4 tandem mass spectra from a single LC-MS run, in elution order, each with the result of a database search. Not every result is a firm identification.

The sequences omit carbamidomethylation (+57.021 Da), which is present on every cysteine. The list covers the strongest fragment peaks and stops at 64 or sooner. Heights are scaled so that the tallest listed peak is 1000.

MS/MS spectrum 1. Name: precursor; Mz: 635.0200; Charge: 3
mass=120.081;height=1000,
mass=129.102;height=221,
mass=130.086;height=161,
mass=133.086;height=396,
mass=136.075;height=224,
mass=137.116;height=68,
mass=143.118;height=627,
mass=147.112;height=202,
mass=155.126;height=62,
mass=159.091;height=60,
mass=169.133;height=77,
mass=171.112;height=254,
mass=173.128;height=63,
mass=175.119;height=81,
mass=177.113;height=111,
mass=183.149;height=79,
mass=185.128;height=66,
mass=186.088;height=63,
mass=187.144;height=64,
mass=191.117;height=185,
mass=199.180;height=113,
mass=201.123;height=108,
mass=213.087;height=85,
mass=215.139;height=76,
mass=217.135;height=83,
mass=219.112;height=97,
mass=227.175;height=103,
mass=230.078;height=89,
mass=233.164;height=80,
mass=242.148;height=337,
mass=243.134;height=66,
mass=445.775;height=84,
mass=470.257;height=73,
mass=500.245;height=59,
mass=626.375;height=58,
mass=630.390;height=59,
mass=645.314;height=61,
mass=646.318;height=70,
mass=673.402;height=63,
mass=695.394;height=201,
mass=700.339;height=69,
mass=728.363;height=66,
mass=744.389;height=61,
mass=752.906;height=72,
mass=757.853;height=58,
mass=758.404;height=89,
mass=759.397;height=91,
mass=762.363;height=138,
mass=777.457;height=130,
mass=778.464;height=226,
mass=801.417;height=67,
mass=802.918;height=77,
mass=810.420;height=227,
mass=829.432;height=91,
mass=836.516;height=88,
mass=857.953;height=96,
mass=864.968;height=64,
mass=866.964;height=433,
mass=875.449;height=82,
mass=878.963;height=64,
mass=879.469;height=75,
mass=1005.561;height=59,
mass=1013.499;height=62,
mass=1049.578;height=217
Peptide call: GLLDDLRN[Deamidated]DLDRLFVK
Estimated confidence: 90%
Molecular formula: C84H139N23O27; Neutral mass: 1902.038 Da
Explained peaks:
imm. F 120.081
a2 143.118
y14(2+) 866.964
b2 171.112
y13(2+) 810.420
y1-H2O 129.102
y1 147.112
y11(2+) 695.394
y1-NH3 130.086
y6 777.457
internal LL-CO 199.180
internal LL 227.175
y14-H2O(2+) 857.953
b14(2+) 829.432
y7(2+) 445.775
b15(2+) iso1 879.469
y12(2+) 752.906
y13-H2O(2+) 801.417
b15(2+) 878.963
y12-NH3(2+) 744.389
y8 1005.561
internal DDLR 500.245

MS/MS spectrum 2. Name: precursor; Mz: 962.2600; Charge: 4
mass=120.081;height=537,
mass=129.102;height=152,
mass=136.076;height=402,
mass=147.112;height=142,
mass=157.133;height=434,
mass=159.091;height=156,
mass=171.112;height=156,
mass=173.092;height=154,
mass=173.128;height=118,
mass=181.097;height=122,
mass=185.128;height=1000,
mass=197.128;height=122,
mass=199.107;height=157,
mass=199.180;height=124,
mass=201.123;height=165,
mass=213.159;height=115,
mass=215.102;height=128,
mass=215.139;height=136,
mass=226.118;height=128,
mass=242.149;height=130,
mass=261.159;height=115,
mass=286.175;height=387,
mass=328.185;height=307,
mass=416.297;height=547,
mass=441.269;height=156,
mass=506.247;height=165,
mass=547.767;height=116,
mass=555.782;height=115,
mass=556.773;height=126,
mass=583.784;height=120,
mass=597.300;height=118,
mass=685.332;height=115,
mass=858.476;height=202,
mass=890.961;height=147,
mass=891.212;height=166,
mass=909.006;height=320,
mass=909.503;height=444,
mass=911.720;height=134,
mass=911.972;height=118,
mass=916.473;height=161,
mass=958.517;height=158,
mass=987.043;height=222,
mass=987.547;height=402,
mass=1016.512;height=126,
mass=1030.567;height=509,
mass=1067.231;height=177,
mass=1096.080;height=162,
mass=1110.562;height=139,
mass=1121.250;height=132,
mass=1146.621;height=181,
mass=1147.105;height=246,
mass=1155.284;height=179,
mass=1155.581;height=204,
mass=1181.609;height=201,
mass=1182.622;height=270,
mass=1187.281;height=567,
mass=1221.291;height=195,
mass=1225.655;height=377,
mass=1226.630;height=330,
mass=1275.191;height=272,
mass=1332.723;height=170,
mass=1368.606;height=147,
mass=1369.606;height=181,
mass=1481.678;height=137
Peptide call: LATPTYGDLNHLVSATMSGVTTSLRFPGQLNADLRK via the M+1 peak
Estimated confidence: 90%
Molecular formula: C168H274N48O53S; Neutral mass: 3845.011 Da (M+1 peak)
Explained peaks:
b2 185.128
y33(3+) 1187.281
y3 416.297
imm. F 120.081
y19(2+) 1030.567
y16(2+) iso1 909.503
a2 157.133
imm. Y 136.076
y18(2+) iso1 987.547
b3 286.175
y23(2+) 1225.655
y16(2+) 909.006
y24(2+) 1275.191
y18(2+) 987.043
y15(2+) 858.476
b34(3+) 1181.609
y21(2+) 1146.621
internal VT 201.123
y20(2+) 1096.080
internal TP 199.107
internal TP-CO 171.112
internal AT 173.092
y1-H2O 129.102
y1 147.112
y31(3+) 1121.250
internal QL 242.149
internal TP-H2O 181.097
b11-NH3(2+) 583.784
internal VT-CO 173.128
internal LV 213.159

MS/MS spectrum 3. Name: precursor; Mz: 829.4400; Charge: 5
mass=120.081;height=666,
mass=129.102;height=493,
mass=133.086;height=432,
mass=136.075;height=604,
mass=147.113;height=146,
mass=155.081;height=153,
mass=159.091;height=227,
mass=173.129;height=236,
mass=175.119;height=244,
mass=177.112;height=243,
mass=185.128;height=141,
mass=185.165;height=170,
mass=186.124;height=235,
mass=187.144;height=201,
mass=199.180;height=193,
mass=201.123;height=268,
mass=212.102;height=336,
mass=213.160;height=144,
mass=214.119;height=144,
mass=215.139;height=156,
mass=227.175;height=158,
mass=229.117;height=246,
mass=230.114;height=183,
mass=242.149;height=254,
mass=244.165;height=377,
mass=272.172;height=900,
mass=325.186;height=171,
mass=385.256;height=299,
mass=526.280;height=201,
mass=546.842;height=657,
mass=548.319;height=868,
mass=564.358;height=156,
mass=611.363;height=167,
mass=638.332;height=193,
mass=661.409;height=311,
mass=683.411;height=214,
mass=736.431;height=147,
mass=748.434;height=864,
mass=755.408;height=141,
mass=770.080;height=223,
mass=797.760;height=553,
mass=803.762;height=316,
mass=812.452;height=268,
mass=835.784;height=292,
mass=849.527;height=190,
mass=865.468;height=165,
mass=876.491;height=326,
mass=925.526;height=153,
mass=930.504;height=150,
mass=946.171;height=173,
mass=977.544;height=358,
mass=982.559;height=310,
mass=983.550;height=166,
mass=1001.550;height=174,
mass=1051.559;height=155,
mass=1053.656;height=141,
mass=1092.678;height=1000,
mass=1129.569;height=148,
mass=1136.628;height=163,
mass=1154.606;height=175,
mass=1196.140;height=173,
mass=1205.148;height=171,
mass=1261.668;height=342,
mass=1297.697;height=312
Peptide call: TGKPLSVELGPGIMGAIFDGIQ[Deamidated]RPLSDISSQTQSIYIPR
Estimated confidence: 40%
Also possible: TGKPLSVELGPGIMGAIFDGIQRPLSDISSQ[Deamidated]TQSIYIPR (35%); TGKPLSVELGPGIMGAIFDGIQRPLSDISSQTQSIYIPR via the M+1 peak (15%)
Neutral mass: 4142.164 Da
Explained peaks for the leading candidate:
y2 272.172
y4 548.319
y6 748.434
imm. F 120.081
imm. Y 136.075
y8 977.544
y22(2+) 1261.668
internal GPG 212.102
y7 876.491
y5 661.409
b10 982.559
y3 385.256
b8 812.452
internal GAI 242.149
y1 175.119
b7 683.411
internal LGPG 325.186
b12 1136.628
b9 925.526

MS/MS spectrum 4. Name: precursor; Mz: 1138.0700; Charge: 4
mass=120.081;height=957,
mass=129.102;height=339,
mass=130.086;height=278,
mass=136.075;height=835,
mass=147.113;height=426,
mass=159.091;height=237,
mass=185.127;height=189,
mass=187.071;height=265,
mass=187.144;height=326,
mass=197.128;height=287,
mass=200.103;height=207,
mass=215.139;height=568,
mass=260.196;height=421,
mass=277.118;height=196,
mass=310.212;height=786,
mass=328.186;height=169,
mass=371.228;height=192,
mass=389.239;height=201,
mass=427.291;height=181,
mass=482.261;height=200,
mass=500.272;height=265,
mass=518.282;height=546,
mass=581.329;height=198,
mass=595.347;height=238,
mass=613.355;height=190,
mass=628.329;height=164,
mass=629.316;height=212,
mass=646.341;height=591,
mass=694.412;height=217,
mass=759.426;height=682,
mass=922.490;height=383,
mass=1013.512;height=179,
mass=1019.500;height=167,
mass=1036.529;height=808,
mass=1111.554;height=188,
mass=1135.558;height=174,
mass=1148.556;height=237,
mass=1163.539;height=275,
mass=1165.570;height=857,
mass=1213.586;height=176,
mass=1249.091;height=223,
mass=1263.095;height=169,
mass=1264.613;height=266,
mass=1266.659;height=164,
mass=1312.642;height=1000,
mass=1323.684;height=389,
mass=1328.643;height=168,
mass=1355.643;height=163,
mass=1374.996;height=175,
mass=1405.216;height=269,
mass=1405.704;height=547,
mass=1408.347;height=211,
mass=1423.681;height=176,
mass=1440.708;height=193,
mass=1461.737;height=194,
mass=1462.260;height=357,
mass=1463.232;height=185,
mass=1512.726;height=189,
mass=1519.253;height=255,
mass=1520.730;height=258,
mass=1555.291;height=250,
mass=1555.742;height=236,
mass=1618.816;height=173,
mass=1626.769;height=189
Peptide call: LTIVDAVGFGDQINKDESYRPIVDYIDAQFENYLQEELK via the M+1 peak
Estimated confidence: 90%
Molecular formula: C205H311N49O68; Neutral mass: 4548.251 Da (M+1 peak)
Explained peaks:
y10 1312.642
imm. F 120.081
y9 1165.570
imm. Y 136.075
y8 1036.529
b3-H2O 310.212
y6 759.426
y5 646.341
b2 215.139
y4 518.282
y1 147.113
y2 260.196
b24(2+) 1323.684
y7 922.490
y1-H2O 129.102
a2 187.144
b2-H2O 197.128
y1-NH3 130.086
b25(2+) 1405.216
internal DA 187.071
y4-H2O 500.272
b27(2+) 1519.253
b6-H2O 595.347
y9-NH3 1148.556
b7-H2O 694.412
y5-NH3 629.316
internal AQ 200.103
y3 389.239
internal FE 277.118
b26(2+) 1461.737
y11 1440.708
y3-H2O 371.228
b6 613.355
y13 1626.769
b20(2+) 1111.554
b4 427.291
y11-NH3 1423.681
b29(2+) 1618.816
internal IVD 328.186
y8-NH3 1019.500
y5-H2O 628.329

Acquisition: Sample origin: Homo sapiens. Conditions of this sample: material: cells. The proteins were cleaved with trypsin. Fragmented using HCD.